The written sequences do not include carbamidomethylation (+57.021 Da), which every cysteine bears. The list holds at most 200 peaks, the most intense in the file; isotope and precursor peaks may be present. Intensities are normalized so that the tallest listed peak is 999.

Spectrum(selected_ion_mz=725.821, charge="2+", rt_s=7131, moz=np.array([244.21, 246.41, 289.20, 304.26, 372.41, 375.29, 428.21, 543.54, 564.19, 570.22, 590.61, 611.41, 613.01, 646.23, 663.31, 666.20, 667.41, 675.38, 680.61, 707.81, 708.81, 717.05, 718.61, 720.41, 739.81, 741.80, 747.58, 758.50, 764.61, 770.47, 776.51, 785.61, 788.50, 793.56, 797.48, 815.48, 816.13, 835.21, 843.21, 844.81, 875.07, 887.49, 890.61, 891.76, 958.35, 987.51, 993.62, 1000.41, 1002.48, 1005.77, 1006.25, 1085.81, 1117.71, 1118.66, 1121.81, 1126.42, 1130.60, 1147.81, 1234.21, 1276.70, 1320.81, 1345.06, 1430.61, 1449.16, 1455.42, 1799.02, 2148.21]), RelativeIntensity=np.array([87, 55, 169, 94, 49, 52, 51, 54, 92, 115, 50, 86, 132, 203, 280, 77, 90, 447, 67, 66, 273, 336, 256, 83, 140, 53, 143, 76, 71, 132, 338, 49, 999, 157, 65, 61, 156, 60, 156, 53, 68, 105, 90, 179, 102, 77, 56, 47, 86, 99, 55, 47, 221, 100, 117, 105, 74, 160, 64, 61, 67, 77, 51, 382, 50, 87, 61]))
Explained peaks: 304.26: y2, 375.29: y3, 675.38: y6, 788.50: y7, 887.49: y8, 1002.48: y9, 1117.71: y10, 564.19: b4, 663.31: b5, 776.51: b6, 890.61: b7, 1005.77: b8, 1147.81: b10, 1276.70: b11, 428.21: y4-H2O, 543.54: y5-H2O, 770.47: y7-H2O, 758.50: b6-H2O, 987.51: b8-H2O, 1130.60: b10-NH3, 717.05: precursor-H2O(2+), 1118.66: y10 isotope
Sequence: WFDDVINDAAER
P(correct): 99%
Modifications: none | Monoisotopic mass: 1449.6525 Da | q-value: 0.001 | Protein: Phosphoserine aminotransferase (serC, A0A975BB75)

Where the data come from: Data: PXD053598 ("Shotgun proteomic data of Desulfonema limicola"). The sample analysed here came from Desulfonema limicola str. Jadebusen. Peptides were generated by digestion with trypsin. Tandem mass spectra were obtained on Bruker Daltonics amaZon series. Fragment m/z values are accurate only to about 0.5.